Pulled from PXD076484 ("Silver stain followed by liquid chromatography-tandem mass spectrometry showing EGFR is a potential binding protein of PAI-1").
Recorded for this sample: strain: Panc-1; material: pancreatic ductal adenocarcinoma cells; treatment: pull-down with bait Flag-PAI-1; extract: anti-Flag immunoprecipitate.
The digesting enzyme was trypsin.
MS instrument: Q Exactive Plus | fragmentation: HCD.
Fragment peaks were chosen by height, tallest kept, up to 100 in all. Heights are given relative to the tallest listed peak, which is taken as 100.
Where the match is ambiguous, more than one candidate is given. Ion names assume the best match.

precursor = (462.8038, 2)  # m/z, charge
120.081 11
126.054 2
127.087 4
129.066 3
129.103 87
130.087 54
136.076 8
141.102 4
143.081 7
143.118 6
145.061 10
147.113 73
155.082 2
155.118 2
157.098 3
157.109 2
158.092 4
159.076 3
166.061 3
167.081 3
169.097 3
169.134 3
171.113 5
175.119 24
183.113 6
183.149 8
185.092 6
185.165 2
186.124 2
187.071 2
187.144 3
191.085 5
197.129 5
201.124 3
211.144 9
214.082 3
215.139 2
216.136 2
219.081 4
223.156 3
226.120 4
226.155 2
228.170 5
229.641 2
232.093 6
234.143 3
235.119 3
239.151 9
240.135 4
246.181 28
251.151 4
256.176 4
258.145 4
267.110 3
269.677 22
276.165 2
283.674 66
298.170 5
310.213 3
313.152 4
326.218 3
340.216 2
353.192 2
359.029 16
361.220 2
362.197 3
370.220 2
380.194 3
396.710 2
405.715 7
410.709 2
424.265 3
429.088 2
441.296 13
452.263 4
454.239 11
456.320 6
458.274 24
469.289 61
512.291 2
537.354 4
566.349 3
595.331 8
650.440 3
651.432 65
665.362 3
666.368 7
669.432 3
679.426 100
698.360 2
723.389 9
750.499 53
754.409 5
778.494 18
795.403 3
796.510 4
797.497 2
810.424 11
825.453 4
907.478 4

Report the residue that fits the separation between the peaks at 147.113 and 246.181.
Gap 99.068: valine (V), residue mass 99.068.

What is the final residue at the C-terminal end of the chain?
Lysine, i.e. K.

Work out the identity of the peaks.
y1 at 147.113; y2 at 246.181; y4 at 456.320; y7 at 669.432; b2 at 256.176; b4 at 370.220; b5 at 469.289; b6^2+ at 283.674; b7 at 679.426; b7^2+ at 340.216; b8 at 778.494; y1-H2O at 129.103; y1-NH3 at 130.087; y2-H2O at 228.170; b2-NH3 at 239.151; b4-NH3 at 353.192; b5-NH3 at 452.263; a5 at 441.296; a7 at 651.432; a8 at 750.499; internal-GV at 157.098; internal-VP-CO at 169.134; internal-PL-CO at 183.149; internal-VP at 197.129; internal-PL at 211.144; internal-VPL at 310.213

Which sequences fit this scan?
VRGGVPLVK
Conf.: 99%
Probable co-eluting peptide: SGSMDPSGAHPSVR, charge 3, m/z 462.21; its peaks: b2 at 145.061; y1 at 175.119; b3 at 232.093; y3 at 361.220; y4 at 458.274; y5 at 595.331; y6 at 666.368; y7 at 723.389; y8 at 810.424; y9 at 907.478